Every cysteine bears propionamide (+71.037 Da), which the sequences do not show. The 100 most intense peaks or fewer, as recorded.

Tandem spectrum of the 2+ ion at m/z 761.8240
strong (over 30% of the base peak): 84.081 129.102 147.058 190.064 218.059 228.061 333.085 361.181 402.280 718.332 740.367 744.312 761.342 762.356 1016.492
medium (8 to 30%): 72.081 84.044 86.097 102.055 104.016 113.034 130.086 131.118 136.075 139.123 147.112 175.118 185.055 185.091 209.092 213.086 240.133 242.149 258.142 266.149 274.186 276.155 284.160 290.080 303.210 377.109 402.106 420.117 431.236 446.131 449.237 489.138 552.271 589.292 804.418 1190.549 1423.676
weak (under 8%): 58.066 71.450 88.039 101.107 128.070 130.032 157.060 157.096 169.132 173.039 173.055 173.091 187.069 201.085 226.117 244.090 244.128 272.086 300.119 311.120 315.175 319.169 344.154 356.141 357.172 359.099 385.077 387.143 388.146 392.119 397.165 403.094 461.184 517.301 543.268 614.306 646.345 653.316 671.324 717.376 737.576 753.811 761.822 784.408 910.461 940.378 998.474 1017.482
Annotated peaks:
imm. V 72.081
imm. E-H2O 84.044
imm. K-NH3 84.081
imm. D 88.039
imm. K 101.107
imm. E 102.055
y1-H2O 129.102
y1-NH3 130.086
y1 147.112
a1 190.064
b1 218.059
SPD internal 300.119
y2 303.210
b2 333.085
a3 392.119
b3-H2O 402.106
y3 402.280
b3 420.117
b4-H2O 489.138
y4 517.301
y10-H2O 2+ 543.268
y10 2+ 552.271
y5 646.345
y6 717.376
p 2+ 761.822
y7 804.418
y9-H2O 998.474
y9 1016.492
y11 1190.549
Best match: [Carbamyl]-CDSSPDSAEDVRK
ID confidence: 0.90
Lower-ranked matches: -
Molecular formula: C58H95N19O27S; Theoretical neutral mass: 1521.6366 Da; Precursor error: -2.0 ppm; Intensity explained: 42%; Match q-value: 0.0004; Stretches of unproven order: P5-D6

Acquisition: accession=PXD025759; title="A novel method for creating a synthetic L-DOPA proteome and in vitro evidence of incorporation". Organism(s): Homo sapiens. Recorded for this sample: strain: SH-SY5Y; material: cell lysate tryptic digest (pooled, untreated cells); treatment: none (unconverted control digest); dose: none. Digested with trypsin. The mass spectrometer used for acquisition was Q Exactive.